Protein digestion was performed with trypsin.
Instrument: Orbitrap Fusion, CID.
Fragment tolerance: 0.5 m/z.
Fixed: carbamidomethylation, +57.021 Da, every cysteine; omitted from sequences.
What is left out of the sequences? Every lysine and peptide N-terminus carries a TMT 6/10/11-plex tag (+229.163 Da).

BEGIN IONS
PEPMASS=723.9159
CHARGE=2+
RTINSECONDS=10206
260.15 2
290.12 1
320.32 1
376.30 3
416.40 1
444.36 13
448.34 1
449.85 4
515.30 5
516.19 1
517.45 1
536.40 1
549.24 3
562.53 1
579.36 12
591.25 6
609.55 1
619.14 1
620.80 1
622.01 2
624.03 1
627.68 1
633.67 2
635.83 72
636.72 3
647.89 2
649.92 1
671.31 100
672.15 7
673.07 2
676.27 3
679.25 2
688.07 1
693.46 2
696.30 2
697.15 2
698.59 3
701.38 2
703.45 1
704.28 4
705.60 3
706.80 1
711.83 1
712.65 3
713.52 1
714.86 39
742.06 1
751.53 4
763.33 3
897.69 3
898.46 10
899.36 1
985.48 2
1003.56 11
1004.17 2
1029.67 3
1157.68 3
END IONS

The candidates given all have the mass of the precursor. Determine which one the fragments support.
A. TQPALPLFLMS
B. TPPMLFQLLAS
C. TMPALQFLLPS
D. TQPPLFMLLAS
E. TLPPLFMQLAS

The answer is E, TLPPLFMQLAS. The counts of b and y ions that match are 1 for A, 2 for B, 2 for C, 2 for D and 9 for E.

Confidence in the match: 99%
Ions assigned: 549.24: y5 | 1003.56: y9 | 444.36: b2 | 751.53: b5 | 898.46: b6 | 1029.67: b7 | 1157.68: b8 | 714.86: p-H2O++ | 899.36: b6 iso1